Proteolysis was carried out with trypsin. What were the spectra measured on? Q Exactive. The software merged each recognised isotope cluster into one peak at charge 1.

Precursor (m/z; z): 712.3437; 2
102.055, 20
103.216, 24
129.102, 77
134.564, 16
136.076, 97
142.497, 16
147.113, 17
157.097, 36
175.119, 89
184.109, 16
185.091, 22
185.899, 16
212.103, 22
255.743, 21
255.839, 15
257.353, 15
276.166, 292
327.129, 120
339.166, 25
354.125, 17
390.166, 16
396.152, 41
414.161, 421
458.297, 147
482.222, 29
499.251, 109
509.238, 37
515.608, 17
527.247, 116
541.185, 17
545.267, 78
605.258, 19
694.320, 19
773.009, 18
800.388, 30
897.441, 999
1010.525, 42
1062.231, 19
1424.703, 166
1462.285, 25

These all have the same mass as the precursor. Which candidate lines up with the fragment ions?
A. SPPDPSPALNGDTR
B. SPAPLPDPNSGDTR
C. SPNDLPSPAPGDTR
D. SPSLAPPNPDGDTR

Result: C, SPNDLPSPAPGDTR.

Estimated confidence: 99%
Ions assigned: 157.097 [a2+], 175.119 [y1+], 184.109 [internal-PN-CO], 185.091 [b2+], 212.103 [internal-PN], 276.166 [y2+], 327.129 [internal-PND], 396.152 [b4-H2O+], 414.161 [b4+], 499.251 [a5+], 509.238 [b5-H2O+], 527.247 [b5+], 545.267 [y5+], 800.388 [y8+], 897.441 [y9+], 1010.525 [y10+]